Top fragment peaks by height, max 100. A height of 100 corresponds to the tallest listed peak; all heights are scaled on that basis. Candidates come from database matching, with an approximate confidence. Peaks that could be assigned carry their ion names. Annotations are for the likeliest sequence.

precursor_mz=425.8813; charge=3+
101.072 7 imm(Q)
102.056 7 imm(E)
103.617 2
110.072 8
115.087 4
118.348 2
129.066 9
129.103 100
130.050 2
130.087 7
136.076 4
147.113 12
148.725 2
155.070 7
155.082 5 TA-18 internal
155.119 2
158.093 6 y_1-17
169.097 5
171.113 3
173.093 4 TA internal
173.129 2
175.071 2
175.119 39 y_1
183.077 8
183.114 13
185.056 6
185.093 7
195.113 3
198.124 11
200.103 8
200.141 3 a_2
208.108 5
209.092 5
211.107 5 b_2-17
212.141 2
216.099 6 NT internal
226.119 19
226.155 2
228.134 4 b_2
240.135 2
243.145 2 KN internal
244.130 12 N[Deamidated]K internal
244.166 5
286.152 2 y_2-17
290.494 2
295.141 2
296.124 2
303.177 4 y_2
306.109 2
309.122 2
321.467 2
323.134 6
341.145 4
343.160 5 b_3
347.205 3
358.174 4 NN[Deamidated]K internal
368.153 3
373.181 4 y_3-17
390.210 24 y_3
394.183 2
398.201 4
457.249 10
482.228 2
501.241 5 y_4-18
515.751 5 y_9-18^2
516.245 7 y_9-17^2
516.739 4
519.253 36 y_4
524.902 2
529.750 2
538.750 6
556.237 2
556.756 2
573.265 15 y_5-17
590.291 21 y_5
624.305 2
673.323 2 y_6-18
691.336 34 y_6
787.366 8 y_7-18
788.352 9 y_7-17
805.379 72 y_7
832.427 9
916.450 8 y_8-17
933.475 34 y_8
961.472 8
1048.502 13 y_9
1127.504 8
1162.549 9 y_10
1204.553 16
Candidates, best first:
#1 INN[Deamidated]KNTAESQR, high
Modifications: deamidation on N3; Molecular formula: C50H86N18O21; Monoisotopic mass: 1274.6215 Da; Error: +0.5 ppm; Explained intensity: 53%; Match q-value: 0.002; Observed mass: 1274.622 Da

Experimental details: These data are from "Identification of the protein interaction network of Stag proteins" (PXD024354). The sample was taken from Homo sapiens. Protease: trypsin. Note that the instrument was Q Exactive. Where isotope peaks gave a fragment's charge, it was converted to its singly charged m/z.